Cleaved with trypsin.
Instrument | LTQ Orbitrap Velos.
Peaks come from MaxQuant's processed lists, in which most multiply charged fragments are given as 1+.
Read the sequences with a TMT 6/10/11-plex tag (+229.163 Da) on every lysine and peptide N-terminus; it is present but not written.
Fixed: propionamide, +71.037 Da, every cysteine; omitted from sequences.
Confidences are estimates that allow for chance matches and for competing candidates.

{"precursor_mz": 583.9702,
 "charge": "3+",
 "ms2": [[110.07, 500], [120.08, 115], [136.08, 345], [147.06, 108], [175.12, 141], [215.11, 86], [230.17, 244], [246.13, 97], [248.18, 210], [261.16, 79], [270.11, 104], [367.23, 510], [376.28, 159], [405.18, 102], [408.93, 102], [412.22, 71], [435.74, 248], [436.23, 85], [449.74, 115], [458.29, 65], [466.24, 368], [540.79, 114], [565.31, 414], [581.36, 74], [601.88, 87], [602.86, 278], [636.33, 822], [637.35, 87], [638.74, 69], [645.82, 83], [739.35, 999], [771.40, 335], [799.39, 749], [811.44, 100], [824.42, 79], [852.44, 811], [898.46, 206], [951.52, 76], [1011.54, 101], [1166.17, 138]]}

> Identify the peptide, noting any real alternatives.
#1 HPGDYVLCVSFGR (almost certain)

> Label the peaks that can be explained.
[(739.35, "y(6)"), (636.33, "b(4)"), (852.44, "y(7)"), (799.39, "b(5)"), (367.23, "b(1)"), (110.07, "H immonium"), (565.31, "y(5)"), (466.24, "y(4)"), (136.08, "Y immonium"), (771.40, "a(5)"), (230.17, "intact tag"), (898.46, "b(6)"), (175.12, "y(1)"), (120.08, "F immonium"), (449.74, "b(6)^2+"), (270.11, "int(PGD)"), (1011.54, "b(7)"), (215.11, "y(2)-NH3"), (261.16, "b(3)^2+"), (951.52, "y(8)")]

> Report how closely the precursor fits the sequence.
With a calculated m/z of 583.9696, the error comes to +0.9 ppm.

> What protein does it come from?
Megakaryocyte-associated tyrosine-protein kinase (Matk, P41242), residues 150 to 162; number of other genes with the same peptide: 1.

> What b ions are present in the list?
b1, b3, b4, b5, b6 and b7.